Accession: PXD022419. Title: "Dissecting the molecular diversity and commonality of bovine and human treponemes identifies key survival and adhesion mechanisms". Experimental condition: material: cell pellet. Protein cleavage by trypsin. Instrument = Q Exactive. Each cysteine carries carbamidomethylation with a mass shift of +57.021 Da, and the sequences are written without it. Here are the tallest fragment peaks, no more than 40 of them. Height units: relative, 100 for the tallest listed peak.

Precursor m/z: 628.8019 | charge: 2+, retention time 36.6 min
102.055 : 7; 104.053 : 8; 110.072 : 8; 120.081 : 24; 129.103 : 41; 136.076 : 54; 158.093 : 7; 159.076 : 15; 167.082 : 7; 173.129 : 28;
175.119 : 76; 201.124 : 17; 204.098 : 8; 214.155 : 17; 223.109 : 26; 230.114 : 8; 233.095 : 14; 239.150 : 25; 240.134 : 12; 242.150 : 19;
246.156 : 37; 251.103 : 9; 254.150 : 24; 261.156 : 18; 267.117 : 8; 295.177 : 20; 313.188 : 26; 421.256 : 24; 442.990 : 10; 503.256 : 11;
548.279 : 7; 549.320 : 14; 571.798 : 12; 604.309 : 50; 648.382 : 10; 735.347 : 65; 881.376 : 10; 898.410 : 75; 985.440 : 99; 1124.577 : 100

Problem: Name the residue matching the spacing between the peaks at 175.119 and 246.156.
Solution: The gap comes to 71.037. The residue that fits is alanine (A), residue mass 71.037.

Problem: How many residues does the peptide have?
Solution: Number of residues: 11.

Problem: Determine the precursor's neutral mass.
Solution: 1255.589 Da. Working: subtract the proton mass 1.00728 from the m/z, then multiply by 2.

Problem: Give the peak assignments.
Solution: 175.119 = y1; 246.156 = y2; 503.256 = y4; 604.309 = y5; 735.347 = y6; 898.410 = y7; 985.440 = y8; 159.076 = b2; 158.093 = y1-NH3; 881.376 = y7-NH3; 254.150 = b3-H2O; 173.129 = int(SL-CO); 201.124 = int(SL); 223.109 = int(SY-CO); 230.114 = int(TQ); 233.095 = int(MT); 251.103 = int(SY); 102.055 = imm E; 104.053 = imm M; 136.076 = imm Y

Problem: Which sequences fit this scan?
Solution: ASLSYMTQEAR, probability 0.99

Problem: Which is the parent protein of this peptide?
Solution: Uncharacterized protein (FUT82_04795, A0A0B7GXL4, Treponema phagedenis), residues 39 to 49; the same sequence is also encoded elsewhere (other genes: 1).

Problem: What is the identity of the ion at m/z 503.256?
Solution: m/z 503.256 is identified as y4, representing the last 4 residues (QEAR), charge 1+.